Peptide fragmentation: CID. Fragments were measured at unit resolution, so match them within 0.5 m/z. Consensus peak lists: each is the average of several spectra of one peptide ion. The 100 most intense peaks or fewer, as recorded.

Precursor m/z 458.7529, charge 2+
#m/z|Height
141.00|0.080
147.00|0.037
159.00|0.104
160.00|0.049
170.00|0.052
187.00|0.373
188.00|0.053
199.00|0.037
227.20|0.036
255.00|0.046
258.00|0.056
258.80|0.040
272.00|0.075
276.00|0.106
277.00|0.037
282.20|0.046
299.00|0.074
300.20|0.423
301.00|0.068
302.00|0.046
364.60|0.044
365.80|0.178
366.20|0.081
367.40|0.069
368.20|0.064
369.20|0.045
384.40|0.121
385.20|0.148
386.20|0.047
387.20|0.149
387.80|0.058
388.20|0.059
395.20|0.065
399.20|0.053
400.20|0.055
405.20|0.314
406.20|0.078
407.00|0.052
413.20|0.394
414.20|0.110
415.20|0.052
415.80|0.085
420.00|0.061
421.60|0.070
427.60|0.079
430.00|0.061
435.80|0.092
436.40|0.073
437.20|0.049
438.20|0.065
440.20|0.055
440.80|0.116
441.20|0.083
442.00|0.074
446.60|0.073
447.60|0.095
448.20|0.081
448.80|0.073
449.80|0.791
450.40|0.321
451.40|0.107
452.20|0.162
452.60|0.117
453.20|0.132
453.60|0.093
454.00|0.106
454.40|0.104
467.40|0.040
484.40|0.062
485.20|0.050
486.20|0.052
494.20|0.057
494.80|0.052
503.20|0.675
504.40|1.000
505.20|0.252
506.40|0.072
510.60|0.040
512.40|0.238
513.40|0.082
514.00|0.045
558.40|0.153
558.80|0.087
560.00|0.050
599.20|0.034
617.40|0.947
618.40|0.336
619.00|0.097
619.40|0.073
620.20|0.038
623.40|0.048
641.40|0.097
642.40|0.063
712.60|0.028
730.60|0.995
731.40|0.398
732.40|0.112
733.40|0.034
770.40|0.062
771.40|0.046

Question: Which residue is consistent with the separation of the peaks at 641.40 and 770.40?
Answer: The match is glutamate (E): gap 129.00, residue mass 129.04.

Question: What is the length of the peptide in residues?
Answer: It contains 8 residues.

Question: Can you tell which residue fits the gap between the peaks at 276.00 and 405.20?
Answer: Gap of 129.20 observed, consistent with residue mass 129.04 for glutamate (E).

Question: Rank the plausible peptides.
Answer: GELIVEEK
Reliability: 0.99

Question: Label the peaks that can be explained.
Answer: 159.00 -> a_2, 187.00 -> b_2, 276.00 -> y_2, 282.20 -> b_3-H2O, 300.20 -> b_3, 365.80 -> y_6^2, 387.20 -> y_3-H2O, 395.20 -> b_4-H2O, 405.20 -> y_3, 406.20 -> y_3 13C, 413.20 -> b_4, 414.20 -> b_4 13C, 449.80 -> parent-H2O^2, 504.40 -> y_4, 505.20 -> y_4 13C, 512.40 -> b_5, 513.40 -> b_5 13C, 617.40 -> y_5, 618.40 -> y_5 13C, 623.40 -> b_6-H2O, 641.40 -> b_6, 730.60 -> y_6, 731.40 -> y_6 13C, 770.40 -> b_7

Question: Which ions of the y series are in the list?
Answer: y2, y3, y4, y5 and y6.

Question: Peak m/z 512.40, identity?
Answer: m/z 512.40 is due to b_5, that is, the first 5 residues (GELIV), charge 1+.